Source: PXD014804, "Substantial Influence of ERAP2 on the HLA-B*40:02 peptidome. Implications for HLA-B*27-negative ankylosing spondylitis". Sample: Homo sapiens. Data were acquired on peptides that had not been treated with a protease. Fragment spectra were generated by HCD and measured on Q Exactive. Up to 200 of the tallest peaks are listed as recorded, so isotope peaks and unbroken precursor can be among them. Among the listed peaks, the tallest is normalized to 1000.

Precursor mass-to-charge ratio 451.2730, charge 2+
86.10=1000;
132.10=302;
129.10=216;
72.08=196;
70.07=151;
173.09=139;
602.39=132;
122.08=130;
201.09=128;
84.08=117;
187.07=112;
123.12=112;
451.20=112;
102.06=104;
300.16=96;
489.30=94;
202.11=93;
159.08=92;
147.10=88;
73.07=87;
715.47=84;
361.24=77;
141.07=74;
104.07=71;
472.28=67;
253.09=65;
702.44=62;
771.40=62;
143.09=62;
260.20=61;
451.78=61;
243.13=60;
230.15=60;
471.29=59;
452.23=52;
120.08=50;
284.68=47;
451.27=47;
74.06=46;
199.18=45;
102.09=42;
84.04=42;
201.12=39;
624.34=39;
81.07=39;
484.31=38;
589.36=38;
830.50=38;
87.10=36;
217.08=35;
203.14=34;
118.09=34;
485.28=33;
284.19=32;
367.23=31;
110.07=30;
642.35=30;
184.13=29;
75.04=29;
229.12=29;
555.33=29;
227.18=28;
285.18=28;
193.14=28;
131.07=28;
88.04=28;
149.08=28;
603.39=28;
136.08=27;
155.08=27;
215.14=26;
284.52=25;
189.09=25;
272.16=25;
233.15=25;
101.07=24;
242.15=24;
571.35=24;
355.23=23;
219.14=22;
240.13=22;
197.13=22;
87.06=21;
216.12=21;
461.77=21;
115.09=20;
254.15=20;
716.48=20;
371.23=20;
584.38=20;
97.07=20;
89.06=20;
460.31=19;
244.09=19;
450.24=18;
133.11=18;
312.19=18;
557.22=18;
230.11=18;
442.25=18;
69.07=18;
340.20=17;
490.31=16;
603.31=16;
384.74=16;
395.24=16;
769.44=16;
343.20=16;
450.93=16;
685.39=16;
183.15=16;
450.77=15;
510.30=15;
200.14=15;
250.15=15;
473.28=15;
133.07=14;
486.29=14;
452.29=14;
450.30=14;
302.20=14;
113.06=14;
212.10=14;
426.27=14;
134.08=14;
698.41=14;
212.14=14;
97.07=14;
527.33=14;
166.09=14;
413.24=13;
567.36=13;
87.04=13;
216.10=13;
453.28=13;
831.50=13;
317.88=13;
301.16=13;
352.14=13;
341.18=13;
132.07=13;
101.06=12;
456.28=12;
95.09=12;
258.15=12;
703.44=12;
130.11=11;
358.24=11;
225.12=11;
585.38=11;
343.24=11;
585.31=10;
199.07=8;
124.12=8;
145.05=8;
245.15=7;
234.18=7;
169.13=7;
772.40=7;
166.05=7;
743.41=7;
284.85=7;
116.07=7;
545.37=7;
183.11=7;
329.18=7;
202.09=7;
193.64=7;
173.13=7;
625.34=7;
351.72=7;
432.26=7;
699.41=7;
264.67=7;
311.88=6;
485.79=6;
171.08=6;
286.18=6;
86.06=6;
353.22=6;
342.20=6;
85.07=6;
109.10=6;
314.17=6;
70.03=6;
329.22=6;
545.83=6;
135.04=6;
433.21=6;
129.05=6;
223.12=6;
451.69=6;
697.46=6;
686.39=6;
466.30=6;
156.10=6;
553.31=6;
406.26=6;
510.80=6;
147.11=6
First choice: ADLLQTKL, 99%
Formula: C40H72N10O13 | Calculated monoisotopic mass: 900.5280 Da | Precursor mass error: +3.8 ppm | Explained intensity: 39% | Bond coverage: 7 of 7 | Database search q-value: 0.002 | Protein: Structural maintenance of chromosomes protein 2 (SMC2, O95347) | Measured neutral mass: 900.531 Da
Peak assignments: 74.06 -> immonium T, 84.04 -> immonium Q-NH3, 84.08 -> immonium K-NH3, 86.10 -> immonium L/I, 87.10 -> immonium L/I isotope, 88.04 -> immonium D, 101.07 -> immonium Q, 132.10 -> y1, 133.11 -> y1 isotope, 159.08 -> a2, 187.07 -> b2, 260.20 -> y2, 272.16 -> a3, 300.16 -> b3, 301.16 -> b3 isotope, 342.20 -> internal-DLL, 343.20 -> internal-LQT, 343.24 -> y3-H2O, 355.23 -> internal-LLQ, 358.24 -> y6^2, 361.24 -> y3, 413.24 -> b4, 451.27 -> prec^2, 456.28 -> internal-LLQT, 471.29 -> y4-H2O, 472.28 -> y4-NH3, 473.28 -> y4-NH3 isotope, 489.30 -> y4, 490.31 -> y4 isotope, 584.38 -> y5-H2O, 585.38 -> y5-H2O isotope, 602.39 -> y5, 603.39 -> y5 isotope, 642.35 -> b6, 697.46 -> y6-H2O, 715.47 -> y6, 716.48 -> y6 isotope, 830.50 -> y7